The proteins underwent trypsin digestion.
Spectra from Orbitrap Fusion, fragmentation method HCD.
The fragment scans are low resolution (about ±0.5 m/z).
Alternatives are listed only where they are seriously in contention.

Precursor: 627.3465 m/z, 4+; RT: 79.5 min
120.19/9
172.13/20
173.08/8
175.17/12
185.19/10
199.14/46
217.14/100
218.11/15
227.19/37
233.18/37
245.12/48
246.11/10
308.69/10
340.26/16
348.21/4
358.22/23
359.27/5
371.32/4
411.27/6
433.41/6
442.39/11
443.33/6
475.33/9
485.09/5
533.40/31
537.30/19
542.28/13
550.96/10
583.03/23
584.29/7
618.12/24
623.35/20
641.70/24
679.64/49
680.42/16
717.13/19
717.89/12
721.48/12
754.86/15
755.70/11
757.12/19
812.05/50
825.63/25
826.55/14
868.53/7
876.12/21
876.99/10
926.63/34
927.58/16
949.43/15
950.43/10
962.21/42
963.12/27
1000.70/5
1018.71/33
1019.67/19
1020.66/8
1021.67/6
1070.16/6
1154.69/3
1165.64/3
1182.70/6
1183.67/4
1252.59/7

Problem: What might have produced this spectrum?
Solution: MLLIIATTHADIMHLTDSVVRR [99%]

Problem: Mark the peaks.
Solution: 175.17 y1 +R, 308.69 y5++, 721.48 y12++, 757.12 y13++ +A, 825.63 y14++ +H, 550.96 y14+++, 876.12 y15++ +T, 926.63 y16++ +T, 618.12 y16+++, 962.21 y17++ +A, 641.70 y17+++, 1018.71 y18++ +I, 679.64 y18+++, 717.13 y19+++ +I, 754.86 y20+++ +L, 245.12 b2 +ML, 358.22 b3 +L, 584.29 b5 +II, 533.40 b10++, 227.19 b2-H2O, 340.26 b3-H2O, 217.14 a2, 359.27 b3 iso1